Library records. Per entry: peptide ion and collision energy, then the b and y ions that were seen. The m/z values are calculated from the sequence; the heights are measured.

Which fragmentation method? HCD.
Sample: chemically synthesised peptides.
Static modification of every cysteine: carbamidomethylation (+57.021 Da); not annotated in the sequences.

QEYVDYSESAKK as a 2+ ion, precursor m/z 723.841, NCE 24
m/z: 147.113; Int: 136 [y1]
m/z: 258.108; Int: 545 [b2]
m/z: 275.208; Int: 68 [y2]
m/z: 421.172; Int: 136 [b3]
m/z: 595.290; Int: 227 [y10(2+)]
m/z: 635.267; Int: 91 [b5]
m/z: 649.352; Int: 340 [y6]
m/z: 650.788; Int: 91 [b11(2+)]
m/z: 812.415; Int: 477 [y7]
m/z: 927.442; Int: 999 [y8]
m/z: 1026.510; Int: 477 [y9]
m/z: 1189.573; Int: 681 [y10]

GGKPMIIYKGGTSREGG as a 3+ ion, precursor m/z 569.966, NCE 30
m/z: 133.061; Int: 10 [y2]
m/z: 243.145; Int: 80 [b3]
m/z: 340.198; Int: 20 [b4]
m/z: 424.715; Int: 100 [y9(2+)]
m/z: 471.238; Int: 20 [b5]
m/z: 505.237; Int: 30 [y5]
m/z: 506.246; Int: 70 [y10(2+)]
m/z: 562.788; Int: 50 [y11(2+)]
m/z: 584.323; Int: 100 [b6]
m/z: 606.284; Int: 20 [y6]
m/z: 619.330; Int: 100 [y12(2+)]
m/z: 663.306; Int: 80 [y7]
m/z: 684.851; Int: 60 [y13(2+)]
m/z: 697.407; Int: 120 [b7]
m/z: 720.327; Int: 549 [y8]
m/z: 733.377; Int: 999 [y14(2+)]
m/z: 848.422; Int: 140 [y9]
m/z: 860.470; Int: 70 [b8]
m/z: 1011.485; Int: 120 [y10]
m/z: 1124.569; Int: 40 [y11]
m/z: 1237.654; Int: 10 [y12]

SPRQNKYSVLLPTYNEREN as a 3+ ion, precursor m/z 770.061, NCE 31
m/z: 133.061; Int: 10 [y1]
m/z: 341.193; Int: 10 [b3]
m/z: 356.198; Int: 20 [b6(2+)]
m/z: 418.204; Int: 30 [y3]
m/z: 437.730; Int: 60 [b7(2+)]
m/z: 469.252; Int: 20 [b4]
m/z: 481.246; Int: 50 [b8(2+)]
m/z: 511.731; Int: 260 [y8(2+)]
m/z: 530.780; Int: 100 [b9(2+)]
m/z: 568.273; Int: 40 [y9(2+)]
m/z: 583.295; Int: 70 [b5]
m/z: 587.322; Int: 190 [b10(2+)]
m/z: 643.864; Int: 140 [b11(2+)]
m/z: 661.290; Int: 50 [y5]
m/z: 711.390; Int: 70 [b6]
m/z: 824.353; Int: 70 [y6]
m/z: 874.453; Int: 40 [b7]
m/z: 925.401; Int: 90 [y7]
m/z: 961.485; Int: 20 [b8]
m/z: 1022.454; Int: 999 [y8]
m/z: 1060.553; Int: 30 [b9]
m/z: 1135.538; Int: 150 [y9]
m/z: 1173.637; Int: 40 [b10]
m/z: 1248.622; Int: 70 [y10]
m/z: 1286.722; Int: 80 [b11]
m/z: 1347.690; Int: 10 [y11]
m/z: 1434.722; Int: 10 [y12]

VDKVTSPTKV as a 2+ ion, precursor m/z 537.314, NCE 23
m/z: 118.086; Int: 30 [y1]
m/z: 215.103; Int: 140 [b2]
m/z: 246.181; Int: 210 [y2]
m/z: 343.198; Int: 280 [b3]
m/z: 430.266; Int: 999 [y8(2+)]
m/z: 442.266; Int: 450 [b4]
m/z: 444.282; Int: 280 [y4]
m/z: 478.774; Int: 450 [b9(2+)]
m/z: 487.779; Int: 909 [y9(2+)]
m/z: 531.314; Int: 310 [y5]
m/z: 543.314; Int: 330 [b5]
m/z: 630.346; Int: 180 [b6]
m/z: 632.361; Int: 829 [y6]
m/z: 731.430; Int: 649 [y7]
m/z: 828.446; Int: 430 [b8]
m/z: 859.525; Int: 190 [y8]
m/z: 956.541; Int: 100 [b9]
m/z: 974.552; Int: 140 [y9]

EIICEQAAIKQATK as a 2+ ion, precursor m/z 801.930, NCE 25
m/z: 147.113; Int: 100 [y1]
m/z: 243.134; Int: 220 [b2]
m/z: 248.160; Int: 60 [y2]
m/z: 319.198; Int: 100 [y3]
m/z: 356.218; Int: 50 [b3]
m/z: 447.256; Int: 190 [y4]
m/z: 516.249; Int: 40 [b4]
m/z: 575.351; Int: 300 [y5]
m/z: 624.324; Int: 420 [y11(2+)]
m/z: 645.291; Int: 110 [b5]
m/z: 680.866; Int: 999 [y12(2+)]
m/z: 688.435; Int: 130 [y6]
m/z: 737.408; Int: 50 [y13(2+)]
m/z: 759.472; Int: 200 [y7]
m/z: 773.350; Int: 40 [b6]
m/z: 830.509; Int: 240 [y8]
m/z: 844.387; Int: 110 [b7]
m/z: 915.424; Int: 140 [b8]
m/z: 958.568; Int: 190 [y9]
m/z: 1028.508; Int: 110 [b9]
m/z: 1087.611; Int: 180 [y10]
m/z: 1247.641; Int: 340 [y11]
m/z: 1284.662; Int: 40 [b11]
m/z: 1355.699; Int: 100 [b12]
m/z: 1360.725; Int: 50 [y12]

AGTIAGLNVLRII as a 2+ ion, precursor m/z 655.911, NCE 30
m/z: 132.102; Int: 30 [y1]
m/z: 230.114; Int: 300 [b3]
m/z: 245.186; Int: 70 [y2]
m/z: 343.198; Int: 120 [b4]
m/z: 401.287; Int: 220 [y3]
m/z: 414.235; Int: 90 [b5]
m/z: 514.371; Int: 180 [y4]
m/z: 533.822; Int: 60 [b11(2+)]
m/z: 613.440; Int: 80 [y5]
m/z: 727.482; Int: 430 [y6]
m/z: 840.567; Int: 180 [y7]
m/z: 897.588; Int: 999 [y8]
m/z: 968.625; Int: 989 [y9]
m/z: 1066.637; Int: 70 [b11]
m/z: 1081.709; Int: 90 [y10]

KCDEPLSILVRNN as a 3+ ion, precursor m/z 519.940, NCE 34
m/z: 133.061; Int: 90 [y1]
m/z: 247.104; Int: 30 [y2]
m/z: 267.105; Int: 20 [b4(2+)]
m/z: 289.133; Int: 20 [b2]
m/z: 308.182; Int: 70 [y5(2+)]
m/z: 315.631; Int: 70 [b5(2+)]
m/z: 403.205; Int: 210 [y3]
m/z: 404.160; Int: 40 [b3]
m/z: 415.689; Int: 60 [b7(2+)]
m/z: 502.273; Int: 849 [y4]
m/z: 533.202; Int: 569 [b4]
m/z: 615.357; Int: 999 [y5]
m/z: 630.255; Int: 210 [b5]
m/z: 713.380; Int: 20 [b12(2+)]
m/z: 728.441; Int: 220 [y6]
m/z: 743.339; Int: 190 [b6]
m/z: 815.473; Int: 420 [y7]
m/z: 830.371; Int: 270 [b7]
m/z: 928.557; Int: 20 [y8]
m/z: 943.455; Int: 140 [b8]

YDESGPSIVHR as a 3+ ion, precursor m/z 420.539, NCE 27
m/z: 156.593; Int: 30 [y2(2+)]
m/z: 175.119; Int: 390 [y1]
m/z: 206.127; Int: 70 [y3(2+)]
m/z: 262.669; Int: 20 [y4(2+)]
m/z: 279.098; Int: 400 [b2]
m/z: 306.185; Int: 20 [y5(2+)]
m/z: 312.178; Int: 539 [y2]
m/z: 354.711; Int: 649 [y6(2+)]
m/z: 383.222; Int: 539 [y7(2+)]
m/z: 408.140; Int: 50 [b3]
m/z: 411.246; Int: 999 [y3]
m/z: 426.738; Int: 549 [y8(2+)]
m/z: 491.259; Int: 180 [y9(2+)]
m/z: 524.330; Int: 310 [y4]
m/z: 548.773; Int: 420 [y10(2+)]
m/z: 552.194; Int: 70 [b5]
m/z: 611.362; Int: 470 [y5]
m/z: 708.415; Int: 380 [y6]
m/z: 736.278; Int: 40 [b7]
m/z: 765.437; Int: 310 [y7]
m/z: 852.469; Int: 310 [y8]

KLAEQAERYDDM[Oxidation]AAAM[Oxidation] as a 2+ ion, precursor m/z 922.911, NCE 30
m/z: 166.053; Int: 549 [y1]
m/z: 237.090; Int: 619 [y2]
m/z: 242.186; Int: 90 [b2]
m/z: 308.127; Int: 200 [y3]
m/z: 313.223; Int: 80 [b3]
m/z: 379.165; Int: 100 [y4]
m/z: 442.266; Int: 70 [b4]
m/z: 526.200; Int: 80 [y5]
m/z: 570.325; Int: 40 [b5]
m/z: 602.801; Int: 40 [b10(2+)]
m/z: 641.227; Int: 30 [y6]
m/z: 641.362; Int: 80 [b6]
m/z: 660.315; Int: 180 [b11(2+)]
m/z: 733.833; Int: 240 [b12(2+)]
m/z: 769.351; Int: 629 [b13(2+)]
m/z: 770.404; Int: 50 [b7]
m/z: 804.870; Int: 999 [b14(2+)]
m/z: 840.388; Int: 679 [b15(2+)]
m/z: 926.505; Int: 80 [b8]
m/z: 1075.418; Int: 30 [y9]
m/z: 1089.569; Int: 50 [b9]
m/z: 1204.596; Int: 130 [b10]
m/z: 1275.498; Int: 50 [y11]
m/z: 1319.623; Int: 130 [b11]
m/z: 1403.557; Int: 20 [y12]
m/z: 1466.658; Int: 20 [b12]
m/z: 1537.695; Int: 10 [b13]
m/z: 1603.636; Int: 10 [y14]
m/z: 1608.732; Int: 10 [b14]